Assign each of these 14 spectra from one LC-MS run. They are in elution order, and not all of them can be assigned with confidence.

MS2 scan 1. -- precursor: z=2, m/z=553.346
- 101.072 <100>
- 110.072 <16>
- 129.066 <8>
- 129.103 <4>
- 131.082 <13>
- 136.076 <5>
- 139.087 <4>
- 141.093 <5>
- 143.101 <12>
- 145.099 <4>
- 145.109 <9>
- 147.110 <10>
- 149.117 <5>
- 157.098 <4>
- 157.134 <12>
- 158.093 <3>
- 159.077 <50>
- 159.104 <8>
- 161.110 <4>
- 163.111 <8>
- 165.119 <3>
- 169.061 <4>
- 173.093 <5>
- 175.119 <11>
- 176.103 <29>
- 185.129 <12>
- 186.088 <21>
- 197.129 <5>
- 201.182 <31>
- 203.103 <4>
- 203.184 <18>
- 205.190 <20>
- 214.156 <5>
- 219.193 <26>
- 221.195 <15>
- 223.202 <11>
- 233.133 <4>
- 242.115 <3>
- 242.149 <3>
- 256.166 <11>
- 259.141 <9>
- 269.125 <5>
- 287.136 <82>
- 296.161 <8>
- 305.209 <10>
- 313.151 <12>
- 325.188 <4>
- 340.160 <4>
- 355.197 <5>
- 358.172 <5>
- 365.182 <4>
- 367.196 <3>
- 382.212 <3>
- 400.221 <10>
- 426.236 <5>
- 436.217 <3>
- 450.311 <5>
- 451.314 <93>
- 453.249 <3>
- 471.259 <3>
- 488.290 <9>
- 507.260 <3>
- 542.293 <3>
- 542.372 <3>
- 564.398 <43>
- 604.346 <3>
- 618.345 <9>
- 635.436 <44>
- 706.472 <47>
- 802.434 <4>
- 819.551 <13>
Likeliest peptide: TGQLAAIK(itraq8)
How sure: high, 99%
Formula: C42[13C]7H88N13[15N]O14
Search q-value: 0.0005
Ions assigned:
101.072	imm Q
451.314	y1
287.136	b3
159.077	b2
706.472	y4
635.436	y3
564.398	y2
186.088	int GQ
819.551	y5
131.082	a2
185.129	int LA
157.134	int LA-CO
256.166	int LAA
400.221	b4
305.209	intact tag
259.141	a3
269.125	b3-H2O
214.156	int QL-CO
471.259	b5
242.149	int QL
542.293	b6
158.093	int GQ-CO
453.249	b5-H2O
382.212	b4-H2O

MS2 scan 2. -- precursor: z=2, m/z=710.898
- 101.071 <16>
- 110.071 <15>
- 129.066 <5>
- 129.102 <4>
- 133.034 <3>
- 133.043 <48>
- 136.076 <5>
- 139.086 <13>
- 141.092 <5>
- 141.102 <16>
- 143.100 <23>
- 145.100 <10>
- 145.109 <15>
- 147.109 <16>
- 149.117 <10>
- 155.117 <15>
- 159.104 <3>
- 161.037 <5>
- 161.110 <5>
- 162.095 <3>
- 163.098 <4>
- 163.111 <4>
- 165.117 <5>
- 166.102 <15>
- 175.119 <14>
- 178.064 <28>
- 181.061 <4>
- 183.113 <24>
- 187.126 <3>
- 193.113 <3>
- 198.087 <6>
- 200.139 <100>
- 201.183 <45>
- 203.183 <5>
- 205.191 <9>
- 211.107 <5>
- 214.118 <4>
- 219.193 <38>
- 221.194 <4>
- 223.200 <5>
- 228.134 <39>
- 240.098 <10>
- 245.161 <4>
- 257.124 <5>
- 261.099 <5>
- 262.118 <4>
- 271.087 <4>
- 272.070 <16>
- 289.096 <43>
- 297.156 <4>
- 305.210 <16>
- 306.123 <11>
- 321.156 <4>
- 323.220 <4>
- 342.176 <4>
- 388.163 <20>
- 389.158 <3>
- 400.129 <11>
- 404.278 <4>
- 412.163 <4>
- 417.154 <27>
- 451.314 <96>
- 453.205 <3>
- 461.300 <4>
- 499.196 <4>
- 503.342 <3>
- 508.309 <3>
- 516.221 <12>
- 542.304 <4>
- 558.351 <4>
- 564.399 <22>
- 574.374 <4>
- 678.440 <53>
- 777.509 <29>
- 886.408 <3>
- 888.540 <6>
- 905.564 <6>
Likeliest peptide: NIC(cam)QQVNIK(itraq8)
How sure: high, 99%
Formula: C53[13C]7H105N18[15N]O18S
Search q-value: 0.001
Ions assigned:
200.139	a2
451.314	y1
678.440	y3
133.043	imm C(cam)
228.134	b2
777.509	y4
417.154	int C(cam)QQ
564.399	y2
388.163	b3
305.210	intact tag
101.071	imm Q
516.221	b4
888.540	y5-NH3
905.564	y5
211.107	b2-NH3
499.196	b4-NH3
342.176	int QVN

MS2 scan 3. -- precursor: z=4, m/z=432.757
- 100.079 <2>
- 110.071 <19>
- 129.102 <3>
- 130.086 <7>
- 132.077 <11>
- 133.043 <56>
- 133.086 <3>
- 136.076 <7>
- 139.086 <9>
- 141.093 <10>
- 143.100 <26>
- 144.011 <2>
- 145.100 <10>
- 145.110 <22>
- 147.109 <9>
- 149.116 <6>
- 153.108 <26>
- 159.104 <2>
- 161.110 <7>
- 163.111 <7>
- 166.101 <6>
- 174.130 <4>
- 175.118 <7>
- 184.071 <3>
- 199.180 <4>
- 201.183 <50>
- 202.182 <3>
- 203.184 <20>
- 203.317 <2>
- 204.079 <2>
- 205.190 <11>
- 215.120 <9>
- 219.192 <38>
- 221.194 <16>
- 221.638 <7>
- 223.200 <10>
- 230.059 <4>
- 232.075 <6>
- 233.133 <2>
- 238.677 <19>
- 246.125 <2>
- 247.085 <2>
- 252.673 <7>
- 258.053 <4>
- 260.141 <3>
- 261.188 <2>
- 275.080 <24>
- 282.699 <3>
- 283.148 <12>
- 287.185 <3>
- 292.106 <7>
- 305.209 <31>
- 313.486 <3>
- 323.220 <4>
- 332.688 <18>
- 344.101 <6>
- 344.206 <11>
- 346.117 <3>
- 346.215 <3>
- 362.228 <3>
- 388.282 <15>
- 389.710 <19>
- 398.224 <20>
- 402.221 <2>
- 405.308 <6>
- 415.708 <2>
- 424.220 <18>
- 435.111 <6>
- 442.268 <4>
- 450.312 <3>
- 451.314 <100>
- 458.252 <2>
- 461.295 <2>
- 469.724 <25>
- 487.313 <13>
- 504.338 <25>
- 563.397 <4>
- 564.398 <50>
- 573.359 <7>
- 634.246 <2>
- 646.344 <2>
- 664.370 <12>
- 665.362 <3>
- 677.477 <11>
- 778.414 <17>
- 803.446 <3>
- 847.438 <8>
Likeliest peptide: K(itraq8)AC(cam)NC(cam)LLLK(itraq8)
How sure: medium, 75%
Runners-up: (itraq8)-KAC(cam)NC(cam)LLLK(itraq8) (very low, 15%)
Ions assigned (first sequence):
451.314	y1
133.043	imm C(cam)
564.398	y2
305.209	intact tag
469.724	b5^2+
504.338	b2
389.710	b4^2+
332.688	b3^2+
778.414	b4
487.313	b2-NH3
664.370	b3
677.477	y3
252.673	b2^2+
405.308	a1
435.111	int C(cam)NC(cam)
282.699	y2^2+
346.117	int AC(cam)N

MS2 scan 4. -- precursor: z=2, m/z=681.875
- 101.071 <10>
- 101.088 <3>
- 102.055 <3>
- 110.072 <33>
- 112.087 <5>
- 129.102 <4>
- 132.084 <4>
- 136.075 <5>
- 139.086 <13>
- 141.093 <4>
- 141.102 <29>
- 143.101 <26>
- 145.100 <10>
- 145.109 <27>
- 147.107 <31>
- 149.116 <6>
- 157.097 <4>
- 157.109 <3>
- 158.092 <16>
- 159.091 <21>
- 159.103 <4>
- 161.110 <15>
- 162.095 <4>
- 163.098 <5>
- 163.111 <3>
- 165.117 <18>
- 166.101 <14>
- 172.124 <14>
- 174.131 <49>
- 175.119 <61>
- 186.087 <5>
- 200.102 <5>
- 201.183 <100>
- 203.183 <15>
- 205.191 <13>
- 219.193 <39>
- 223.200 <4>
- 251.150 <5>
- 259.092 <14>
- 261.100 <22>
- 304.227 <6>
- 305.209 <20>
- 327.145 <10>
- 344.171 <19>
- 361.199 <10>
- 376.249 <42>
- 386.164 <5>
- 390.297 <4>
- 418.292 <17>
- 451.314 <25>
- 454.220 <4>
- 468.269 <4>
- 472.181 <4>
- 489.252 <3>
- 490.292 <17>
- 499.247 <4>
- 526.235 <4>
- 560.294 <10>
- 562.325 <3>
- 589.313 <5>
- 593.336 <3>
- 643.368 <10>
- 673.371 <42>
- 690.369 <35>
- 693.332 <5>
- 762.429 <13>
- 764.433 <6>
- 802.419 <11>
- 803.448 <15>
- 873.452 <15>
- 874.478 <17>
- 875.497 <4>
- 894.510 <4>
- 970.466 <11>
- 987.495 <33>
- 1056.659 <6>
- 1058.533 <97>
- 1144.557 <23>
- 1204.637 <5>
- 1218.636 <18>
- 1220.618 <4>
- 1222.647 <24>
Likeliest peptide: unassigned

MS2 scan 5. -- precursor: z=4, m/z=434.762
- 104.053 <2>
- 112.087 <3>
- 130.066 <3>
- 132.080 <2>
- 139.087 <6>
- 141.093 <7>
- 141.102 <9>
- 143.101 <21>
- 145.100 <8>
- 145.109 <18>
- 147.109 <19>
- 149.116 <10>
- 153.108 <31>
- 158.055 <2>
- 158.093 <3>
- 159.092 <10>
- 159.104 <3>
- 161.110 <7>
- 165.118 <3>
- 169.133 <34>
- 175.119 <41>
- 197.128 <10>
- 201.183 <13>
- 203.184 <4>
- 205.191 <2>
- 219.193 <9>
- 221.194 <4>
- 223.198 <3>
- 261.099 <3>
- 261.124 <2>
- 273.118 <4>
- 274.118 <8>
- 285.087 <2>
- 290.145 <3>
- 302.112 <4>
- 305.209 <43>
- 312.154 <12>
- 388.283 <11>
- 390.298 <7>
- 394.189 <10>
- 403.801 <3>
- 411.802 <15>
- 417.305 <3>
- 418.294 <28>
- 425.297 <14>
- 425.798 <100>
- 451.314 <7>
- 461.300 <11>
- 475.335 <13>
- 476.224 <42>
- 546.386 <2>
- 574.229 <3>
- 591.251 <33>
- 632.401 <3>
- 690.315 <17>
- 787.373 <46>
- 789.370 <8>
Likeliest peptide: (itraq8)-IK(itraq8)VPVDWN(deam)R
How sure: high, 99%
Formula: C66[13C]14H130N20[15N]2O20
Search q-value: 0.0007
Ions assigned:
425.798	b2^2+
787.373	y6
305.209	intact tag
476.224	y3
175.119	y1
169.133	int VP-CO
591.251	y4
418.294	b1
690.315	y5
475.335	b3^2+
312.154	int PVD
197.128	int VP
394.189	y6^2+
159.092	imm W
274.118	int DW-CO
390.298	a1
302.112	int DW
273.118	y2-NH3
158.093	y1-NH3
112.087	imm R-NH3
574.229	y4-NH3
290.145	y2

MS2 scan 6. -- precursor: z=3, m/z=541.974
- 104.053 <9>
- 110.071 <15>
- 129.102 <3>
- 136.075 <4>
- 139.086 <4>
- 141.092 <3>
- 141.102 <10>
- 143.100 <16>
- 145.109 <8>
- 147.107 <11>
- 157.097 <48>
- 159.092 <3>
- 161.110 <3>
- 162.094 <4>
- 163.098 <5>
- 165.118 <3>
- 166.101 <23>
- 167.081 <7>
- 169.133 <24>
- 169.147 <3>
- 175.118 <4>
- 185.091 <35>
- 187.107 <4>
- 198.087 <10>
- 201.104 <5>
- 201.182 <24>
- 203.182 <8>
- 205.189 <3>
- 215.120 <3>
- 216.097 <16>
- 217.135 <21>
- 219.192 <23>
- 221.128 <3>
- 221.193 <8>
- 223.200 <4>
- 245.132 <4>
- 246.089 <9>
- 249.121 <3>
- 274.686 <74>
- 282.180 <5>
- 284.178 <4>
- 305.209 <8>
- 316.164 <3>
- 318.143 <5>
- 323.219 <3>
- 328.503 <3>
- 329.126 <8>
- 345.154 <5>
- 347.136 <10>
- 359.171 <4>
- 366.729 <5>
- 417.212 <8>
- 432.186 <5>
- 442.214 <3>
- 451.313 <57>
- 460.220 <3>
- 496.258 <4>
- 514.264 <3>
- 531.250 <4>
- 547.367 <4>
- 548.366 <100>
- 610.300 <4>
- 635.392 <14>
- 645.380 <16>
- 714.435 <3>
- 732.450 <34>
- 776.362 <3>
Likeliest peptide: IMNTFSVVPSPK(itraq8)
How sure: high, 99%
Formula: C67[13C]7H122N17[15N]O20S
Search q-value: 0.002
Ions assigned:
548.366	y2
274.686	y2^2+
451.313	y1
157.097	int PS-CO
185.091	int PS
732.450	y4
217.135	a2
216.097	int NT
635.392	y3
198.087	int NT-H2O
347.136	int MNT
246.089	int MN
104.053	imm M
329.126	int MNT-H2O
305.209	intact tag
167.081	int PS-H2O
366.729	y4^2+
359.171	b3
187.107	int SV
245.132	b2
460.220	b4
249.121	int TF
714.435	y4-H2O
776.362	b7-NH3
221.128	int TF-CO

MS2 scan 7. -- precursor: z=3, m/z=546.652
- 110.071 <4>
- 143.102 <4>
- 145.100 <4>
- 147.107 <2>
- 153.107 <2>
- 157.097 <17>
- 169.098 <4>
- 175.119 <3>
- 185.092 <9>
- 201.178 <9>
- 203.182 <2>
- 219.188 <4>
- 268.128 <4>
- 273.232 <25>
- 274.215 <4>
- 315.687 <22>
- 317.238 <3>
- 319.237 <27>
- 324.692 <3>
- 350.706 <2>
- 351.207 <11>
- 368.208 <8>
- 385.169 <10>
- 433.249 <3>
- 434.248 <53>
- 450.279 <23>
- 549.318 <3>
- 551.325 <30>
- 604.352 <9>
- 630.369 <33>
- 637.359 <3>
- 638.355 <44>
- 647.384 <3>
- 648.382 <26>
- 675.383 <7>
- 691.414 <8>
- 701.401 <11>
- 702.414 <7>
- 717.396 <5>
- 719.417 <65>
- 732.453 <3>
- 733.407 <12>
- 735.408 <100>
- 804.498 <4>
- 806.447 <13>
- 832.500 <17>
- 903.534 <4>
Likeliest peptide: no peptide assigned

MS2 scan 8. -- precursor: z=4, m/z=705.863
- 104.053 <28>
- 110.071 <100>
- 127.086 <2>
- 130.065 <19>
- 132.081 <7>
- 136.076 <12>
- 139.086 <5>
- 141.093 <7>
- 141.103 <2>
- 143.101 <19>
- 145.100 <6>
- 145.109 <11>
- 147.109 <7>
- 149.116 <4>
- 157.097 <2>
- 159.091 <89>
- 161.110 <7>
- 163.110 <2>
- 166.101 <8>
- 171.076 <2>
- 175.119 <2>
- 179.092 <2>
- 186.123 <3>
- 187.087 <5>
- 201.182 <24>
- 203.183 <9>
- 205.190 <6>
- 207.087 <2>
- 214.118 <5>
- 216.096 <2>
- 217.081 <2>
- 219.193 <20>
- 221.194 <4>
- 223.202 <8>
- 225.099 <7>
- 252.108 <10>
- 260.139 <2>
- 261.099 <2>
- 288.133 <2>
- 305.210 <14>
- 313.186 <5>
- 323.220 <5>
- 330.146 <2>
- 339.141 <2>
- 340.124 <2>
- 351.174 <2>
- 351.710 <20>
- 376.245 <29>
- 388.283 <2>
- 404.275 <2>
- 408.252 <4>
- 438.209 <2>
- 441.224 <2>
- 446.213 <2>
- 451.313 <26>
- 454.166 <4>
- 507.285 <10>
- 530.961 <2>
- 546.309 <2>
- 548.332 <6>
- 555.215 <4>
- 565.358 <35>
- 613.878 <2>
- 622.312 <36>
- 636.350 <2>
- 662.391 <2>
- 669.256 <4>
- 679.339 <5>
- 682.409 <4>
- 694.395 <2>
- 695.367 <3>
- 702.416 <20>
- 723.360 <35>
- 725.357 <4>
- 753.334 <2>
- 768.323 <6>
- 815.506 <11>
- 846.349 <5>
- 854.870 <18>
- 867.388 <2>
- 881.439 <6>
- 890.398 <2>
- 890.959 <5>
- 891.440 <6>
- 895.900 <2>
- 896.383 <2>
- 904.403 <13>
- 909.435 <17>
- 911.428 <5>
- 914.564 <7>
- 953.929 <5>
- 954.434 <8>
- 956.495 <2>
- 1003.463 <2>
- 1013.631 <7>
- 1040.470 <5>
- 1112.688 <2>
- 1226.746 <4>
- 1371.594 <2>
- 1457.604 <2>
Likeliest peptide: (itraq8)-AMDTWLNADPHNVVVLHNK(itraq8) plus a calcium ion in place of two protons (+37.947 Da), site not determined
How sure: fairly high, 90%
Ions assigned:
110.071	imm H
159.091	imm W
622.312	b3
565.358	y2
723.360	b4
376.245	b1
104.053	imm M
451.313	y1
702.416	y3
351.710	y3^2+
854.870	b12^2+
909.435	b5
305.210	intact tag
904.403	b13^2+
815.506	y4
507.285	b2
252.108	int HN
954.434	b14^2+ 13C
914.564	y5
1013.631	y6
881.439	a5
891.440	b5-H2O
548.332	y2-NH3
953.929	b14^2+
890.959	y13-H2O^2+
214.118	int NV
313.186	int NVV
846.349	b12-NH3^2+
408.252	y4^2+
682.409	y9^2+
1226.746	y8
186.123	int NV-CO
695.367	a4
613.878	y8^2+
260.139	int TW-CO
288.133	int TW
351.174	int HNV
1003.463	b15^2+
895.900	b13-NH3^2+
1112.688	y7
217.081	int DT
1457.604	b10
956.495	y14^2+

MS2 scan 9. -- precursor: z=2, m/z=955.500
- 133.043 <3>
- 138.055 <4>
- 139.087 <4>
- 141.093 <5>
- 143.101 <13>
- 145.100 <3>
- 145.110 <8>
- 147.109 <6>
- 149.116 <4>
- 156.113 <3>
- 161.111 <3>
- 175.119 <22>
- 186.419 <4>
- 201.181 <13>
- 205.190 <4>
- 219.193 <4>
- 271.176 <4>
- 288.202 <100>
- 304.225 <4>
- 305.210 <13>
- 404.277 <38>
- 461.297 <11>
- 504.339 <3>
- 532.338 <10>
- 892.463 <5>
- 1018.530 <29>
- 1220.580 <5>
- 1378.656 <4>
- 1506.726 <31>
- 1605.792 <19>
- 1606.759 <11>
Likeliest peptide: (itraq8)-VGASASDGSVC(cam)VLDLR
How sure: fairly high, 90%
Formula: C72[13C]7H136N23[15N]O28S
Ions assigned:
288.202	y2
404.277	b1
1506.726	y15
1018.530	y9
175.119	y1
305.210	intact tag
461.297	b2
532.338	b3
892.463	b7
1220.580	y11
271.176	y2-NH3
1378.656	y13
504.339	a3
133.043	imm C(cam)

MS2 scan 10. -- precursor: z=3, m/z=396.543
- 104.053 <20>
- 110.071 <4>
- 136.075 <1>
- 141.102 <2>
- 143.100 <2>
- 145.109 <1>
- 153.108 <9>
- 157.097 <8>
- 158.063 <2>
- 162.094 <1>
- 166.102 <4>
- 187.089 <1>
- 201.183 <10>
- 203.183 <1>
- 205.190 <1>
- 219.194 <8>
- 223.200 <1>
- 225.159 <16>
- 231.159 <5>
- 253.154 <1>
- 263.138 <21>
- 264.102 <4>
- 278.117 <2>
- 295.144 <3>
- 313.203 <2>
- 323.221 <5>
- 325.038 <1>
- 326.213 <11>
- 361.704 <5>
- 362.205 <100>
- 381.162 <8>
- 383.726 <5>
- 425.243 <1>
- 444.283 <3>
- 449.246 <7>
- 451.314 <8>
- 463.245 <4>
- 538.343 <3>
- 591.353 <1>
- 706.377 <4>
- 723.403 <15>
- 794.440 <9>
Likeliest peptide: (itraq8)-RFDAMPF
How sure: fairly high, 85%
Formula: C48[13C]7H82N13[15N]O13S
Ions assigned:
362.205	b3^2+
263.138	y2
104.053	imm M
723.403	b3
794.440	b4
231.159	b1^2+
463.245	b5^2+
706.377	b3-NH3
591.353	b2-NH3

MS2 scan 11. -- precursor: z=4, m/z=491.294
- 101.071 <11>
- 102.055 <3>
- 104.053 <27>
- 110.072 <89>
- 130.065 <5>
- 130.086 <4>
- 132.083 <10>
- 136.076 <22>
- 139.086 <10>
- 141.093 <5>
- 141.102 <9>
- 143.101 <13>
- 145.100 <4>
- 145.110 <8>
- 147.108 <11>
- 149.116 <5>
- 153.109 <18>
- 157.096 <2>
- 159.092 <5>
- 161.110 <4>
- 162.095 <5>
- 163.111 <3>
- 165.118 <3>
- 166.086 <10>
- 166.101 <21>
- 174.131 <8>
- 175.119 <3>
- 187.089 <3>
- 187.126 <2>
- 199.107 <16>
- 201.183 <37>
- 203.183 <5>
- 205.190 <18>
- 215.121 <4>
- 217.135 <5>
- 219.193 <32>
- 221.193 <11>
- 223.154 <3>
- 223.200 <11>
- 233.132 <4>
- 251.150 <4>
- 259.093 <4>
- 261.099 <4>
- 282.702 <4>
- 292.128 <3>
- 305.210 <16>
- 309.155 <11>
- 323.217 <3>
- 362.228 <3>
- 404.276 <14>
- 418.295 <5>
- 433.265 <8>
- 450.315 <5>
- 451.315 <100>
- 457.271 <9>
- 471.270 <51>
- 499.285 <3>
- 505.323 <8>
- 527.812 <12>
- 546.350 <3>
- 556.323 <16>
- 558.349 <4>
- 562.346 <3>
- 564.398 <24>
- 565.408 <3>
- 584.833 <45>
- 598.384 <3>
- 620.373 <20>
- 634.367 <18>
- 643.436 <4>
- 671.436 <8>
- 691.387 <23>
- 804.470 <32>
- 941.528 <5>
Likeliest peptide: (itraq8)-VTGE(me)VHIGGVMLK(itraq8)
How sure: very low, 30%
Ions assigned:
451.315	y1
110.072	imm H
471.270	b6^2+
584.833	b9^2+
804.470	b5
104.053	imm M
564.398	y2
634.367	b10^2+
305.210	intact tag
556.323	b8^2+
404.276	b1
527.812	b7^2+
505.323	b2
941.528	b6
282.702	y2^2+
251.150	int HI
223.154	int HI-CO
562.346	b3
157.096	int GV

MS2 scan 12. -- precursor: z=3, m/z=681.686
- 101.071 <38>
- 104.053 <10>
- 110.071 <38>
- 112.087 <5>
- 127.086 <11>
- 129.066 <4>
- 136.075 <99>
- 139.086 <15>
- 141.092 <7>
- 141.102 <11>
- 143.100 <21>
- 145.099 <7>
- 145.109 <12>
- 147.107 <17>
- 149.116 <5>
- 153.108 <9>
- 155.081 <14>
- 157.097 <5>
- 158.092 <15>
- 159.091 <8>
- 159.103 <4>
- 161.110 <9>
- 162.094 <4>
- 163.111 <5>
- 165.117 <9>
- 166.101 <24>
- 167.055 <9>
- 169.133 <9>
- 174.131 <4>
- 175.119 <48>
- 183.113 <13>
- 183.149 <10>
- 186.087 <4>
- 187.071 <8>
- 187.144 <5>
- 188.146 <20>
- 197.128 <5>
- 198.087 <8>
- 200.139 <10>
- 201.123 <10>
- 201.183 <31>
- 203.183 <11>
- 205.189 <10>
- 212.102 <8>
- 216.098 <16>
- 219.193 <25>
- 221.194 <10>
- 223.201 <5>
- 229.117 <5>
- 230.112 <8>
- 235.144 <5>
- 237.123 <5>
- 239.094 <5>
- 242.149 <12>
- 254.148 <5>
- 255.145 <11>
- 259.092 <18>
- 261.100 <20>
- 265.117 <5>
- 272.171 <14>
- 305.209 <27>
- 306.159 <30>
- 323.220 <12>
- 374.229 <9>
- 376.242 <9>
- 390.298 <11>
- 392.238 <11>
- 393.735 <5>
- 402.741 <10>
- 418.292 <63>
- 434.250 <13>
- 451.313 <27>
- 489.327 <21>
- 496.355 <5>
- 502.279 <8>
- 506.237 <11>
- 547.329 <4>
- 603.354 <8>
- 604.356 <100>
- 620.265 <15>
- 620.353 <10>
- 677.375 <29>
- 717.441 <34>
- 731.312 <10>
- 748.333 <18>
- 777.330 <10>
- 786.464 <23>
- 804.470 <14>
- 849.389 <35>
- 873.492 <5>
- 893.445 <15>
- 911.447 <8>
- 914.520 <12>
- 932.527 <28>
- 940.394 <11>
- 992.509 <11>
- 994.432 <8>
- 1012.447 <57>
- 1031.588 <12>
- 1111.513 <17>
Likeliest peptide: (itraq8)-IADISQVYTQNAEMR
How sure: high, 99%
Formula: C80[13C]7H143N24[15N]O29S
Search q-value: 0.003
Ions assigned:
604.356	b3
136.075	imm Y
418.292	b1
1012.447	y8
175.119	y1
101.071	imm Q
849.389	y7
717.441	b4
306.159	y2
932.527	b6
305.209	intact tag
786.464	b5-H2O
489.327	b2
748.333	y6
1111.513	y9
216.098	int SQ
158.092	y1-NH3
804.470	b5
183.113	int IS-H2O
914.520	b6-H2O
1031.588	b7
506.237	y4
390.298	a1
201.123	int IS
731.312	y6-NH3
104.053	imm M
994.432	y8-H2O
212.102	int TQ-H2O
198.087	int SQ-H2O
187.071	int AD
230.112	int TQ
229.117	int DI
112.087	imm R-NH3
265.117	int YT
237.123	int YT-CO
186.087	int NA

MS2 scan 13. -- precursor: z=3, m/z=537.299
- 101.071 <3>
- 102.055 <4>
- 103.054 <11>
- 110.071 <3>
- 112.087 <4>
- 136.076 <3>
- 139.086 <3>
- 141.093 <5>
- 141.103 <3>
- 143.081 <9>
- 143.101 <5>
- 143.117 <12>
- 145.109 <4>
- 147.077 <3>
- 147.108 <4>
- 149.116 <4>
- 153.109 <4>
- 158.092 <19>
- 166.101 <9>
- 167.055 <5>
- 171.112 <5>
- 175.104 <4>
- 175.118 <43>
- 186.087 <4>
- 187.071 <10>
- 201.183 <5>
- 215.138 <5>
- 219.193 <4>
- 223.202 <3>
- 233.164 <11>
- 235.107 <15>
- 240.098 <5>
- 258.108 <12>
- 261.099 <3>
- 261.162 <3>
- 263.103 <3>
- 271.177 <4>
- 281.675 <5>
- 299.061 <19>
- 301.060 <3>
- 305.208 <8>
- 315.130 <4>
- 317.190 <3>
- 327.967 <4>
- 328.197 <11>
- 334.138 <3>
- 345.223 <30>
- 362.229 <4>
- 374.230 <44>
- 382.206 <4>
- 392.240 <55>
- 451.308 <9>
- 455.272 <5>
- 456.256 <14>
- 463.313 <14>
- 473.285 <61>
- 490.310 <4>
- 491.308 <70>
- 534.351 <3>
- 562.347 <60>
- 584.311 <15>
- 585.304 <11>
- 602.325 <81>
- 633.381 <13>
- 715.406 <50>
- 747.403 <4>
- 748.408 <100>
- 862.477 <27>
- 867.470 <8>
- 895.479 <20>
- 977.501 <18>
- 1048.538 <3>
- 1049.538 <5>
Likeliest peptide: (itraq8)-SVAADFIQ(deam)QGIR
How sure: high, 99%
Formula: C64[13C]7H116N19[15N]O22
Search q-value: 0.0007
Ions assigned:
748.408	b5
602.325	y5
491.308	b2
473.285	y4
562.347	b3
392.240	b1
715.406	y6
175.118	y1
345.223	y3
862.477	y7
895.479	b6
158.092	y1-NH3
977.501	y8
235.107	int DF-CO
456.256	y4-NH3
463.313	a2
633.381	b4
258.108	int Q(deam)Q
143.117	int VA-CO
585.304	y5-NH3
328.197	y3-NH3
187.071	int AD
143.081	int AA
171.112	int VA
455.272	y4-H2O
186.087	int QG
112.087	imm R-NH3
271.177	y2-NH3
315.130	int Q(deam)QG
263.103	int DF
1048.538	y9
101.071	imm Q
534.351	a3
334.138	int ADF

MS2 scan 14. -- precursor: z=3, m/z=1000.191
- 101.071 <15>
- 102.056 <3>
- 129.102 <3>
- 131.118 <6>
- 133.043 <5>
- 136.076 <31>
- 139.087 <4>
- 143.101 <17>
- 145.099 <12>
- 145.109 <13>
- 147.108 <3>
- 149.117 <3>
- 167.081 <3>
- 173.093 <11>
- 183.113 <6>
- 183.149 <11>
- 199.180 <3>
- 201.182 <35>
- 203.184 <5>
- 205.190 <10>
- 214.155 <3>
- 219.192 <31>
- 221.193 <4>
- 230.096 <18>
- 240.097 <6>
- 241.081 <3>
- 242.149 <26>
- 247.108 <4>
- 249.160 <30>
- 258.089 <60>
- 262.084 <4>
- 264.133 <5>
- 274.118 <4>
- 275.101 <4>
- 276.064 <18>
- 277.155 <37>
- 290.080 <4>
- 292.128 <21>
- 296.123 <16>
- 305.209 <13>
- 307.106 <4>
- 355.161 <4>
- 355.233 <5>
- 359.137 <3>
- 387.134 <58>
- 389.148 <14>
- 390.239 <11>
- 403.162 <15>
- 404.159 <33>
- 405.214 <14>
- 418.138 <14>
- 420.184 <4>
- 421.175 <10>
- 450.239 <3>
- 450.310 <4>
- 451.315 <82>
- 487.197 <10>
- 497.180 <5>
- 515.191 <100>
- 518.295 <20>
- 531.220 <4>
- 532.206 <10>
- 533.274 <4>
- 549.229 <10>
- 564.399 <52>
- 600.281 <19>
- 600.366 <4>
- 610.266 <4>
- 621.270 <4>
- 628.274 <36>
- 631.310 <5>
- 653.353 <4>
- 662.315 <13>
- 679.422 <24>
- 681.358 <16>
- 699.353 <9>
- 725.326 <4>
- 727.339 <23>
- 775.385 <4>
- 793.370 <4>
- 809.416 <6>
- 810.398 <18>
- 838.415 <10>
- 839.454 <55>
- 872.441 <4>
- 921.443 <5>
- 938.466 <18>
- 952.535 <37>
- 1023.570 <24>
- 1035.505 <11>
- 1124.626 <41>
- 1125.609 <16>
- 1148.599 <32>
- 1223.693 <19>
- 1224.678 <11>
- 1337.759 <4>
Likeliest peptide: YLLQYQEPIPC(cam)EQLVTALC(cam)DIK(itraq8)
How sure: high, 99%
Formula: C128[13C]7H216N31[15N]O40S2
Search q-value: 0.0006
Ions assigned:
515.191	int PC(cam)EQ
451.315	y1
387.134	int PC(cam)E
839.454	y4
564.399	y2
1124.626	y7
277.155	b2
952.535	y5
628.274	int PC(cam)EQL
1148.599	b9
136.076	imm Y
249.160	a2
1023.570	y6
679.422	y3
727.339	int PC(cam)EQLV
518.295	b4
1223.693	y8
938.466	b7
681.358	b5
101.071	imm Q
418.138	int C(cam)EQ
405.214	int LQY
389.148	int LC(cam)D
305.209	intact tag
1035.505	b8
390.239	b3
549.229	int QYQE
809.416	b6
921.443	b7-NH3
355.233	int LLQ
133.043	imm C(cam)
355.161	int QEP
531.220	int C(cam)EQL
420.184	int QYQ
725.326	int PIPC(cam)EQ
102.056	imm E

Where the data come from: The digesting enzyme was trypsin. Mass spectrometer used: Q Exactive.